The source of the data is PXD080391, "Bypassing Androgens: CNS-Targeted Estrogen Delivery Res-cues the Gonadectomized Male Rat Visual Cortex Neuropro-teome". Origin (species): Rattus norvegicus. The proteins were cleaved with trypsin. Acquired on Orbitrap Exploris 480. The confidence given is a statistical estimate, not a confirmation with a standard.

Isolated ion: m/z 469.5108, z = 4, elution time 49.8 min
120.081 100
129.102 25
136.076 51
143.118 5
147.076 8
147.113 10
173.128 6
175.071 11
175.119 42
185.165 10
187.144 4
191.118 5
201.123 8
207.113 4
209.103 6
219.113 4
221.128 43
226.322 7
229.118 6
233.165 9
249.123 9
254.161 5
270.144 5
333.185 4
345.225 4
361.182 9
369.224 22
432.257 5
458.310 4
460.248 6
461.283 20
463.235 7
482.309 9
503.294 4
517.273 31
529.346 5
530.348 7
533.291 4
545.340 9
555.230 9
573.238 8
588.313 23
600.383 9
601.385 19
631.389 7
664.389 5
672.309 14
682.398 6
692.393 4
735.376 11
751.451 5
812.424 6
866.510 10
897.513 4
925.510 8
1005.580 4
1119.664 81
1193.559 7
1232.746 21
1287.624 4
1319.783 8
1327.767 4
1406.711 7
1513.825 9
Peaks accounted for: 147.11 [y1 +K]; 461.28 [y4 +ASR]; 631.39 [y6 +AV]; 1005.58 [y9 +LNF]; 503.29 [y9++]; 1327.77 [y12 +GHK]; 664.39 [y12++]; 1513.83 [y14 +DA]; 249.12 [b2 +TF]; 129.10 [y1-H2O]; 221.13 [a2]; 120.08 [imm(F)]
Proposed peptide: TFLDAGHKLNFAVASRK (confidence 0.90)
PTMs: none
Formula: C85H135N25O23
Calculated monoisotopic mass: 1874.0163 Da
Precursor error: -1.2 ppm
Share of listed intensity explained: 29%
Bonds covered: 7 of 16
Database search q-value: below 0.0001
Protein match: Protein disulfide-isomerase A3 (Pdia3, P11598)
Organism: Rattus norvegicus
Order not shown by the fragments: T1-F2, D4-A5, G6-K8, L9-F11, A12-V13, A14-R16